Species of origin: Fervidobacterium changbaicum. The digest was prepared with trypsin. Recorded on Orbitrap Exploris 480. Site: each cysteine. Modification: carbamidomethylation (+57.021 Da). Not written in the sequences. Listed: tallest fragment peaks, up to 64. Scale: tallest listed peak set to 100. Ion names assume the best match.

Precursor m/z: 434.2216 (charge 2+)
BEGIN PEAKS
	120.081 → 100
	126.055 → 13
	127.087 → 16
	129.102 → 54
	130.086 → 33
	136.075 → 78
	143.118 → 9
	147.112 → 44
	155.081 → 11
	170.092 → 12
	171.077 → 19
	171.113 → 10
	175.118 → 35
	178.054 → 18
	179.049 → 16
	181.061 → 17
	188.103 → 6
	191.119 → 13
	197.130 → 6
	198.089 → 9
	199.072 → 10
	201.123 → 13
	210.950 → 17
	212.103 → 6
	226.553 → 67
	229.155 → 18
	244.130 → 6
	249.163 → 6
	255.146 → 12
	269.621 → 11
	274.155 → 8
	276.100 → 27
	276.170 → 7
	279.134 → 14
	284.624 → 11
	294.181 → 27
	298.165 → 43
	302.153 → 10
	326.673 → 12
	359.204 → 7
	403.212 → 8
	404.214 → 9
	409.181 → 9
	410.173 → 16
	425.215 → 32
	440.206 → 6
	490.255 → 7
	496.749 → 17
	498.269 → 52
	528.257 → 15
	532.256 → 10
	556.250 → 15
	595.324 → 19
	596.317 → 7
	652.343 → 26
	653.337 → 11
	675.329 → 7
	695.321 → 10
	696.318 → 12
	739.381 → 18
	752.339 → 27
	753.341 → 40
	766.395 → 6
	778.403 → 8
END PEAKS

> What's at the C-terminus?
It is lysine (K).

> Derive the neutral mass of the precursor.
Take the m/z, subtract 1.00728, multiply what remains by 2, and you get 866.429 Da.

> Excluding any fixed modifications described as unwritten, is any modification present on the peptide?
No, nothing to report.

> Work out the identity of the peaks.
* 120.08 = immonium F
* 129.10 = y(1)-H2O
* 130.09 = y(1)-NH3
* 147.11 = y(1)
* 188.10 = a(2)
* 198.09 = b(2)-H2O
* 199.07 = b(2)-NH3
* 212.10 = int. GPG
* 276.17 = y(2)-H2O
* 294.18 = y(2)
* 298.17 = y(5)++
* 326.67 = y(6)++
* 409.18 = b(5)-H2O
* 425.22 = parent-H2O++
* 498.27 = y(4)
* 556.25 = b(6)-H2O
* 595.32 = y(5)
* 652.34 = y(6)
* 739.38 = y(7)

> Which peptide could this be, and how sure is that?
  QSGPGFFK (prob. 99%)

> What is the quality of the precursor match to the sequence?
That is an error of 0.0 ppm, since the calculated m/z is 434.2216.

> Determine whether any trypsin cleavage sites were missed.
None were missed.

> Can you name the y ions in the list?
y1, y2, y4, y5, y6 and y7.

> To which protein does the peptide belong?
Cell division protein FtsA (ftsA, A0ABX5QPV3), residues 408 to 415.